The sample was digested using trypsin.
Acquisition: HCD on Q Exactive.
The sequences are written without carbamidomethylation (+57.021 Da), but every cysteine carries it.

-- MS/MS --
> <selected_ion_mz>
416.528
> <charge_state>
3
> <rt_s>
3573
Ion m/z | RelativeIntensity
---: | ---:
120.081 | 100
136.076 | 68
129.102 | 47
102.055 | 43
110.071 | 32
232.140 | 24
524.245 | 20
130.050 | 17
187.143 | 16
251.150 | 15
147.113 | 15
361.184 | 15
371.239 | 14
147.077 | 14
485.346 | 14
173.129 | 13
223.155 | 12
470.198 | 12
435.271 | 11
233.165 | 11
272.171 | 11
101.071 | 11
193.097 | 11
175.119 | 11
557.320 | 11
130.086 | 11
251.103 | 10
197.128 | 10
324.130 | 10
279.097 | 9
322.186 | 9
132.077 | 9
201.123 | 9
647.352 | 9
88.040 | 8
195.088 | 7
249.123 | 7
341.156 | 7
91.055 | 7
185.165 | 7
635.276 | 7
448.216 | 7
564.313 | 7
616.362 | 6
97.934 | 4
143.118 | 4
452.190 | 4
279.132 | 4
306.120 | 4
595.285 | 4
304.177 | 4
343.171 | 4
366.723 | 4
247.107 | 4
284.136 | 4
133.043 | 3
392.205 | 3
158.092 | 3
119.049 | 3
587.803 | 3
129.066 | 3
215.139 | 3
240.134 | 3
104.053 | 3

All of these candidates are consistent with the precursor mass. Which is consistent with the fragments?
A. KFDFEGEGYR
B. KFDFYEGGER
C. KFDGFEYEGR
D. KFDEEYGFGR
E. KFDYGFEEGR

Chosen: C (KFDGFEYEGR).

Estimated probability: 0.99
Assigned peaks: immonium F at 120.081 | immonium Y at 136.076 | immonium E at 102.055 | y2 at 232.140 | y4 at 524.245 | y3 at 361.184 | y1 at 175.119 | immonium D at 88.040 | y5-H2O at 635.276 | b4 at 448.216 | b5 at 595.285 | y3-H2O at 343.171 | y1-NH3 at 158.092